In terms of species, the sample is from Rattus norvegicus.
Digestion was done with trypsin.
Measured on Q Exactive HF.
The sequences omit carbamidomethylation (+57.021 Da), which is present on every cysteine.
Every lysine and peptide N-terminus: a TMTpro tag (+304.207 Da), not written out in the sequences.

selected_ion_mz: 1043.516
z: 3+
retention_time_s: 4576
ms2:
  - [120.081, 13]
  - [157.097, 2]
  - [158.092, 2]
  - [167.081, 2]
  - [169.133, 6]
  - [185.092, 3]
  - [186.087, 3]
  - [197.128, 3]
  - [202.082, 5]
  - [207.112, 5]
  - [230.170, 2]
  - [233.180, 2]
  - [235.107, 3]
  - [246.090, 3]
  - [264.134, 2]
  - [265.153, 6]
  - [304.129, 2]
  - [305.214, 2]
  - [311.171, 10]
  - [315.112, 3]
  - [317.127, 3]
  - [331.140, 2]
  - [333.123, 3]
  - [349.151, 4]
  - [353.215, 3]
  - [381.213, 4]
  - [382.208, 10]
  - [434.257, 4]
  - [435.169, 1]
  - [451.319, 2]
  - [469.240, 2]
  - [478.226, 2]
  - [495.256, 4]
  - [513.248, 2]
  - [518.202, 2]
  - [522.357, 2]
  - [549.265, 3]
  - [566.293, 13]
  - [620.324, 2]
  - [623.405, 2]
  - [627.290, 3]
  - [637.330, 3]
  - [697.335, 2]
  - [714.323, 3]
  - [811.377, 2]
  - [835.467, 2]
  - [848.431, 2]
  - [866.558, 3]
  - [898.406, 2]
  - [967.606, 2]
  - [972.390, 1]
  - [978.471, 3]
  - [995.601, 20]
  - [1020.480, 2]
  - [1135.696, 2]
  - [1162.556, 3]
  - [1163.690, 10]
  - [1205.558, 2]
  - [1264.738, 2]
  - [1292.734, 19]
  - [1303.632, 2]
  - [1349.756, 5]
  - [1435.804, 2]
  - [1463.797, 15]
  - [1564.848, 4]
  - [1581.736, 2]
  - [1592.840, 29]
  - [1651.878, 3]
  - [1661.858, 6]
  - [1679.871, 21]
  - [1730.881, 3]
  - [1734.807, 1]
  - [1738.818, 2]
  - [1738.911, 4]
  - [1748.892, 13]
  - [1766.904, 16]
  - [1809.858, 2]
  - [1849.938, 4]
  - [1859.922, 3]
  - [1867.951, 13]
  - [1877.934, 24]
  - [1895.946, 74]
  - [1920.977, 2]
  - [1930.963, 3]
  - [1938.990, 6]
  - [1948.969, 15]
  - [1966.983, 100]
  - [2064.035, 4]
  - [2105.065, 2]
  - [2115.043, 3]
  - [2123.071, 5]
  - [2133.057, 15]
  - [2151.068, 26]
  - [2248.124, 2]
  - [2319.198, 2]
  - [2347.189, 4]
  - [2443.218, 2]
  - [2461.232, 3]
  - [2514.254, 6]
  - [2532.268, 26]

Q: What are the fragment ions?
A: 1966.983 [b13] | 1895.946 [b12] | 1592.840 [b9] | 2151.068 [b15] | 2532.268 [b19] | 1877.934 [b12-H2O] | 1679.871 [b10] | 995.601 [b3] | 1292.734 [b6] | 1766.904 [b11] | 1948.969 [b13-H2O] | 1463.797 [b8] | 2133.057 [b15-H2O] | 566.293 [int. PSPVNA] | 1748.892 [b11-H2O] | 1867.951 [a12] | 120.081 [F immonium] | 311.171 [int. PVN] | 382.208 [int. PVNA] | 1163.690 [b5] | 1938.990 [a13] | 1661.858 [b10-H2O] | 265.153 [y2] | 2514.254 [b19-H2O] | 169.133 [int. PV-CO] | 2123.071 [a15] | 207.112 [int. SF-CO] | 202.082 [int. NS] | 1349.756 [b7] | 2347.189 [b17] | 1564.848 [a9] | 2064.035 [b14] | 349.151 [int. NSF] | 495.256 [int. PSPVN] | 381.213 [int. PSPV] | 434.257 [b1] | 1738.911 [a11] | 235.107 [int. SF] | 317.127 [int. NAM] | 2461.232 [b18] | 186.087 [int. NA] | 197.128 [int. PV] | 866.558 [b2] | 333.123 [int. MNS] | 1162.556 [y11] | 246.090 [int. MN] | 185.092 [int. PS] | 1651.878 [a10] | 978.471 [y9] | 315.112 [int. MNS-H2O] | 627.290 [int. PVNAMN] | 167.081 [int. PS-H2O] | 331.140 [int. NSF-H2O] | 967.606 [a3] | 158.092 [int. NA-CO] | 1135.696 [a5] | 157.097 [int. PS-CO] | 2248.124 [b16] | 513.248 [int. PVNAM] | 305.214 [cleaved tag] | 1264.738 [a6] | 2443.218 [b18-H2O] | 2319.198 [a17] | 1435.804 [a8]

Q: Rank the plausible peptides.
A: EKEPAEGNESSEAPSPVNAMNSFV, secure

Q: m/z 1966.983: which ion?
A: m/z 1966.983 is labelled b13, which refers to the first 13 residues (EKEPAEGNESSEA), charge 1+.

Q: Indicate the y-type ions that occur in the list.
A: y2, y9 and y11.

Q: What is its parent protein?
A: Neuronal cell adhesion molecule (Nrcam, P97686), residues 1191 to 1214 (other genes whose proteins hold it: 5).

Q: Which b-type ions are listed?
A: b1, b2, b3, b5, b6, b7, b8, b9, b10, b11, b12, b13, b14, b15, b16, b17, b18 and b19.